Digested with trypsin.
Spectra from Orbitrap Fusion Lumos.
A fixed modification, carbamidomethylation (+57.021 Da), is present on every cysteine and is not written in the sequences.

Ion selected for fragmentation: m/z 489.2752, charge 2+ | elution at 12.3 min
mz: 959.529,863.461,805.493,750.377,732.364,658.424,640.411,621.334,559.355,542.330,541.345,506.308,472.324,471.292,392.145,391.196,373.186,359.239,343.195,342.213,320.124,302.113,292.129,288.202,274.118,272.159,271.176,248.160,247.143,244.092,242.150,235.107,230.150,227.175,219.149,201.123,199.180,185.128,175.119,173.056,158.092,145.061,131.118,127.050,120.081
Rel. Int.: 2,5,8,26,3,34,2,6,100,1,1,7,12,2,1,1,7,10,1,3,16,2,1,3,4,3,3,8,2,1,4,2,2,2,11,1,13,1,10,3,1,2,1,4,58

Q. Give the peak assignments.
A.
120.08: Imm-F
145.06: a2
158.09: y1-NH3
173.06: b2
175.12: y1
185.13: LA internal
201.12: SL internal
219.15: FV-CO internal
247.14: FV internal
271.18: y2-NH3
272.16: SLA internal
288.20: y2
292.13: a3
302.11: b3-H2O
320.12: b3
342.21: y3-NH3
359.24: y3
472.32: y4
541.35: y5-H2O
542.33: y5-NH3
559.36: y5
640.41: y6-H2O
658.42: y6
805.49: y7

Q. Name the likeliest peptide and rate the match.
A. GDFVSLALR (prob. 99%)

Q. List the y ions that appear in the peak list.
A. y1, y2, y3, y4, y5, y6 and y7.

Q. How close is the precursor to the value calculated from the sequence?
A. Error in ppm: +1.7 (calculated m/z 489.2744).

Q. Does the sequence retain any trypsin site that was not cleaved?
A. Missed sites: 0.

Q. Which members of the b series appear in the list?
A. b2 and b3.